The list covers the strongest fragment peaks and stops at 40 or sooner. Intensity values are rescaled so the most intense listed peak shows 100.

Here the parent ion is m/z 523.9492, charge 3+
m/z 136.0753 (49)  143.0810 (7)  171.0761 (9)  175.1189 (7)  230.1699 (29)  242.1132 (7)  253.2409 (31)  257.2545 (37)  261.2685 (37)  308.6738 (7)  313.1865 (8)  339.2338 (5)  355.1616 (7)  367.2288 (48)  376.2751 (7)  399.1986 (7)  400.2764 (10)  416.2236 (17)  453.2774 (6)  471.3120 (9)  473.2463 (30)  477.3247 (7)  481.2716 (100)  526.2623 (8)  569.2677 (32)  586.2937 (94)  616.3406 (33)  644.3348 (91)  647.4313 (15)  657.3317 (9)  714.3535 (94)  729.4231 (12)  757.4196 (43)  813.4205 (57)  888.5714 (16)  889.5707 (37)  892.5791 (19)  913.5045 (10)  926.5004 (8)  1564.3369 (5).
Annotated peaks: 175.1189 (y(1)); 416.2236 (y(4)); 473.2463 (y(5)); 586.2937 (y(6)); 657.3317 (y(7)); 714.3535 (y(8)); 813.4205 (y(9)); 926.5004 (y(10)); 367.2288 (b(1)); 481.2716 (b(2)); 644.3348 (b(3)); 757.4196 (b(4)); 913.5045 (b(6)); 399.1986 (y(4)-NH3); 569.2677 (y(6)-NH3); 339.2338 (a(1)); 453.2774 (a(2)); 616.3406 (a(3)); 729.4231 (a(4)); 143.0810 (internal P[+15.9949]G-CO); 171.0761 (internal P[+15.9949]G); 242.1132 (internal GAP[+15.9949]); 355.1616 (internal P[+15.9949]GPS); 136.0753 (Y immonium); 230.1699 (tag ion)
Peptide: [+229.1629]-HNYLVGAP[+15.9949]GPSGR
Estimated confidence: good
Formula: C66[13C]4H109N20[15N]O20
Explained intensity: 76%
Cleavages seen: 10 of 12
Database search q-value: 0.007
Residues whose order the peaks leave open: P10-G12

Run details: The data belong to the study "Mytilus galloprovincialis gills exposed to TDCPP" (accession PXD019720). The sample was obtained from Mytilus galloprovincialis. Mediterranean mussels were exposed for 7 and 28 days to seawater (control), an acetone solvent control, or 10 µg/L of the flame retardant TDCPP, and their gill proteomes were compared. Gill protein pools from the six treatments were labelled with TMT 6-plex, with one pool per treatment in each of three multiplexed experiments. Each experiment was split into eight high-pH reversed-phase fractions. Proteins were proteolysed with trypsin. Spectra from LTQ Orbitrap Elite.